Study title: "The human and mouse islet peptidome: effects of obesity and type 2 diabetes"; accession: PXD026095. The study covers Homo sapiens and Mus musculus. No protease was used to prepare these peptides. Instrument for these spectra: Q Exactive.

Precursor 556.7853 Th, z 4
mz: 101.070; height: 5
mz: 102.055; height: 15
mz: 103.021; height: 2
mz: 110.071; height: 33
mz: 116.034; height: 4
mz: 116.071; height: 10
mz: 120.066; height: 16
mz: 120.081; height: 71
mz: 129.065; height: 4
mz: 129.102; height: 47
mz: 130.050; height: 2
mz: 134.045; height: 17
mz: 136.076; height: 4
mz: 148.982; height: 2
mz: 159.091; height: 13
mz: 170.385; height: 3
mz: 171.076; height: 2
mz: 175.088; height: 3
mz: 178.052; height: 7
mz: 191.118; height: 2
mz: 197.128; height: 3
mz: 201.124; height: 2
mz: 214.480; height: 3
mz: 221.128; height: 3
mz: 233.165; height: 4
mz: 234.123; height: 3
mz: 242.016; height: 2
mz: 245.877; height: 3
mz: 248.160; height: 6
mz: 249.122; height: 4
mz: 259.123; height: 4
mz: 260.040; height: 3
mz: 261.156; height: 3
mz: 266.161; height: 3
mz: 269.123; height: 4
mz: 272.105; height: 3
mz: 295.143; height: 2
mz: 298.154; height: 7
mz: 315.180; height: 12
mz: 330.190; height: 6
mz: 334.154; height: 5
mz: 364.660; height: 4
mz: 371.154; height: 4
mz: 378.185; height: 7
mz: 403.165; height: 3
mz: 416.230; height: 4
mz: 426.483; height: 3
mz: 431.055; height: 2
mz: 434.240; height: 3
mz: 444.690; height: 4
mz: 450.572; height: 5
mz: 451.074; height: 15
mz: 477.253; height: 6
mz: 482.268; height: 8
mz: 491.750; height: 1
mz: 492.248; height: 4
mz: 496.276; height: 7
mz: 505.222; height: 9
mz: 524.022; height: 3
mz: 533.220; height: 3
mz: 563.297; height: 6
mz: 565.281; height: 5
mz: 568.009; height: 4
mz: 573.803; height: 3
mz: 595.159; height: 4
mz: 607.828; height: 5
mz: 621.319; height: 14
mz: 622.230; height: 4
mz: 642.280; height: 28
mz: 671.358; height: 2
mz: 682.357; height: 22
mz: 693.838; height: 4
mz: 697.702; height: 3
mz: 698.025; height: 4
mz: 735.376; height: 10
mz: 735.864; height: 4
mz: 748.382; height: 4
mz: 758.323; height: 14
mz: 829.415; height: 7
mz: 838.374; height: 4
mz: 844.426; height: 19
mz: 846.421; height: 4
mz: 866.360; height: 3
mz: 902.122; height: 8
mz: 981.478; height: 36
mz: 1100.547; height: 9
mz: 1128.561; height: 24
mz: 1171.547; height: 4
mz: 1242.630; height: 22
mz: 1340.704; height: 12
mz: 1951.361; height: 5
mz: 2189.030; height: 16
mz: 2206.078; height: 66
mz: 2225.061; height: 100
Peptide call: ERPVFTNHFLVELHKGGED, 99%
Modifications: none | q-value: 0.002 | From protein: Neuroendocrine convertase 2 (PCSK2, P16519) | Residues the ladder does not order: E1-V4, F5-N7, K15-E18
Annotation:
m/z 102.055: a1
m/z 110.071: imm. H
m/z 116.034: y1-H2O
m/z 120.081: imm. F
m/z 134.045: y1
m/z 269.123: b2-NH3
m/z 378.185: y7²⁺
m/z 482.268: b4
m/z 492.248: y9²⁺
m/z 505.222: y5
m/z 621.319: b10²⁺
m/z 642.280: y6
m/z 697.702: b18³⁺
m/z 735.376: b12²⁺
m/z 844.426: b7
m/z 981.478: b8
m/z 1128.561: b9
m/z 1340.704: b11